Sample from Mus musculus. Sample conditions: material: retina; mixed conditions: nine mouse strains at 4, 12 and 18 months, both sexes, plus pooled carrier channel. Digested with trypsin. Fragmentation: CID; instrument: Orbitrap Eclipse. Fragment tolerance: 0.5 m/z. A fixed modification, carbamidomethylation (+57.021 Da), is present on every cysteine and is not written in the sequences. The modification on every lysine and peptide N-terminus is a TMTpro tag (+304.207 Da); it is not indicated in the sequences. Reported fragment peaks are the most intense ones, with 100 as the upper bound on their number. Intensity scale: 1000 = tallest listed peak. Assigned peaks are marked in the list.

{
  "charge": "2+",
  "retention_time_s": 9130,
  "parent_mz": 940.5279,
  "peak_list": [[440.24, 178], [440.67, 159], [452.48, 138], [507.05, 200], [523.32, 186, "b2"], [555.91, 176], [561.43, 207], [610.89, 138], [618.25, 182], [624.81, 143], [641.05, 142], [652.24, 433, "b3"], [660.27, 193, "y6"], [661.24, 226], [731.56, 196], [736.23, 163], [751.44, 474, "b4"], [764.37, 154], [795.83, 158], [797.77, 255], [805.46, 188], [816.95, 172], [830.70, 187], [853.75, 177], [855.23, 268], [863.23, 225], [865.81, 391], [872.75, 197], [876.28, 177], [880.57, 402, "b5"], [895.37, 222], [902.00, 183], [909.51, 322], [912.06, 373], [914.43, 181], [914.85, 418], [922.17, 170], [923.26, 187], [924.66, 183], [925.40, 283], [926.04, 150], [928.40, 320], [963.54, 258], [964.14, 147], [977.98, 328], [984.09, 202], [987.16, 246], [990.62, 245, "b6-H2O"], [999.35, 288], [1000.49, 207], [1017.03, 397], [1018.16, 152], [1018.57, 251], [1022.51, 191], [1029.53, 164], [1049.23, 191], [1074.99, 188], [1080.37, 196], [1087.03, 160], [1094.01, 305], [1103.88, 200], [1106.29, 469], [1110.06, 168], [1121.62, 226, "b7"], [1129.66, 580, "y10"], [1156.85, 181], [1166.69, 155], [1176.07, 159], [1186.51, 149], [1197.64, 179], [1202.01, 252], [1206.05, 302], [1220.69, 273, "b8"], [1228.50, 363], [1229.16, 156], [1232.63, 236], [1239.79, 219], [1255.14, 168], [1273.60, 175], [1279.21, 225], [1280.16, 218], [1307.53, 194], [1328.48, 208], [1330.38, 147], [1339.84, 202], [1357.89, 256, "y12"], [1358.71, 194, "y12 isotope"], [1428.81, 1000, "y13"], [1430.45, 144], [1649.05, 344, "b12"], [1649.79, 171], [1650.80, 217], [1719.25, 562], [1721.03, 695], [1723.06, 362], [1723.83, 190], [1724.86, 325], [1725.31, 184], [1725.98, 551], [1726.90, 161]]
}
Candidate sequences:
#1 FAEVEQLVSLLN[+0.9840]GR (confidence 0.90)
Monoisotopic mass: 1879.0376 Da | Precursor mass error: +2.0 ppm | Matched intensity: 19% | Bond coverage: 8 of 13 | Observed mass: 1879.041 Da | Order taken from the database: Q6-L7, S9-N12, G13-R14